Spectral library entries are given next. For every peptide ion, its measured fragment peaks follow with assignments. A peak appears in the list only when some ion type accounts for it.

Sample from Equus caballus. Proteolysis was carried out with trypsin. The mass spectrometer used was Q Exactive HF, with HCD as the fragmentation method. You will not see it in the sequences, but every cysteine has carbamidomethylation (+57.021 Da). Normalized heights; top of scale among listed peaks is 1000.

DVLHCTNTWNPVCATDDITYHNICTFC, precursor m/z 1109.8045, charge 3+
- 244.075	55 (internal CT-H2O)
- 262.086	69 (internal CT)
- 301.131	95 (internal WN)
- 326.117	652 (y2)
- 357.159	149 (internal PVC)
- 365.194	57 (internal HNI)
- 402.176	53 (internal NTW)
- 409.156	83 (y3-H2O)
- 427.165	140 (y3)
- 465.247	166 (b4)
- 471.209	56 (b8++)
- 587.197	193 (y4)
- 612.270	54 (b10-H2O++)
- 612.764	132 (b10-NH3++)
- 621.271	119 (b10++)
- 625.276	152 (b5)
- 644.275	57 (internal PVCATD)
- 669.801	130 (b11++)
- 726.329	122 (b6)
- 840.368	164 (b7)
- 923.407	191 (b8-H2O)
- 941.415	326 (b8)
- 951.382	126 (y7)
- 1114.455	109 (y8)
- 1127.497	231 (b9)
- 1215.496	168 (y9)
- 1223.523	73 (b10-H2O)
- 1224.520	120 (b10-NH3)
- 1241.539	1000 (b10)
- 1371.111	99 (b23++)
- 1437.658	204 (b12)
- 1443.595	89 (y11)
- 1492.636	58 (b25-H2O++)
- 1558.645	71 (y12)
- 1597.696	53 (b13)
- 1659.681	90 (y13)
- 1730.717	76 (y14)
- 1890.752	147 (y15)
P(correct): 99%

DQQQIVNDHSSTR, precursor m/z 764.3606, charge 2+
- 175.119	68 (y1)
- 226.082	49 (b2-H2O)
- 227.066	81 (b2-NH3)
- 244.093	429 (b2)
- 257.124	243 (internal QQ)
- 276.166	44 (y2)
- 354.142	38 (b3-H2O)
- 355.125	86 (b3-NH3)
- 363.198	93 (y3)
- 370.209	37 (internal QQI)
- 372.151	300 (b3)
- 450.231	177 (y4)
- 483.184	126 (b4-NH3)
- 500.210	365 (b4)
- 569.784	43 (y10-H2O++)
- 570.277	99 (y10-NH3++)
- 578.786	37 (y10++)
- 585.299	33 (a5)
- 587.289	429 (y5)
- 596.264	49 (b5-NH3)
- 613.294	160 (b5)
- 633.812	126 (y11-H2O++)
- 634.307	282 (y11-NH3++)
- 642.818	83 (y11++)
- 697.842	51 (y12-H2O++)
- 698.338	105 (y12-NH3++)
- 702.315	180 (y6)
- 706.844	42 (y12++)
- 755.356	64 (prec-H2O++)
- 755.849	158 (prec-NH3++)
- 799.339	53 (y7-NH3)
- 816.359	636 (y7)
- 897.416	45 (y8-H2O)
- 898.398	68 (y8-NH3)
- 915.427	1000 (y8)
- 1011.483	40 (y9-NH3)
- 1028.512	616 (y9)
- 1138.565	46 (y10-H2O)
- 1139.544	118 (y10-NH3)
- 1156.571	423 (y10)
- 1267.602	89 (y11-NH3)
- 1284.628	174 (y11)
P(correct): 99%